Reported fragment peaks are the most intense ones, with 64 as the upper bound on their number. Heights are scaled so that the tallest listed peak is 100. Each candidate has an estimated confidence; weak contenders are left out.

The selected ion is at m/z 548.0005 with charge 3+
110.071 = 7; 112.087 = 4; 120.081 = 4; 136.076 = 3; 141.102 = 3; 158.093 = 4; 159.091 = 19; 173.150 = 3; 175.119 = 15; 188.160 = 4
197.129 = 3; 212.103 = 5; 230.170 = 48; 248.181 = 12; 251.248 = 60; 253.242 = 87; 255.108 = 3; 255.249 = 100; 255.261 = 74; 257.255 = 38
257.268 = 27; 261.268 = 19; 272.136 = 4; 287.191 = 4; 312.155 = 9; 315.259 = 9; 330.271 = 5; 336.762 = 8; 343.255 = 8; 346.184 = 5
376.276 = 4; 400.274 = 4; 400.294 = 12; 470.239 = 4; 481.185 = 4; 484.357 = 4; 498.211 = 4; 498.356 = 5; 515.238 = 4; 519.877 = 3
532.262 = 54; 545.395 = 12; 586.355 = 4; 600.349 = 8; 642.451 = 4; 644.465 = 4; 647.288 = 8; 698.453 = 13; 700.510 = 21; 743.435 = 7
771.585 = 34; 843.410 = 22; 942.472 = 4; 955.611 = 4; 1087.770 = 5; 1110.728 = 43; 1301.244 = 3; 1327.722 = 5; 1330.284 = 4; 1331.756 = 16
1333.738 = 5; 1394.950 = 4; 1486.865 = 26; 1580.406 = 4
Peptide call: [TMT6plex]-IK[TMT6plex]VPVDWGNR, 0.99
Chemical formula: C70[13C]8H126N18[15N]2O18; Precursor mass error: +1.7 ppm; Share of listed intensity explained: 34%; Backbone bonds with an ion: 7 of 9; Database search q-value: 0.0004; Order taken from the database: P4-V5, G8-N9
Ions assigned: imm R-NH3 = 112.087, y1-NH3 = 158.093, imm W = 159.091, y1 = 175.119, cleaved tag = 230.170, y2-NH3 = 272.136, internal PVD = 312.155, a1 = 315.259, b1 = 343.255, y3 = 346.184, b3++ = 400.294, b5++ = 498.356, y4-NH3 = 515.238, y4 = 532.262, y5 = 647.288, b2 = 700.510, a3 = 771.585, y7 = 843.410, y8 = 942.472, b6 = 1110.728

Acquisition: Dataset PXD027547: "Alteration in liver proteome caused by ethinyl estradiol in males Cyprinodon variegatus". The biological material was derived from Cyprinodon variegatus. Experimental condition: run type: fraction series; material: liver; sex: male; TMT mix: 5 ethinyl estradiol 100 ng/L pools and 5 solvent control (DMSO) pools; time: 7 days exposure. Cleavage enzyme: trypsin. MS/MS acquired on LTQ Orbitrap Elite.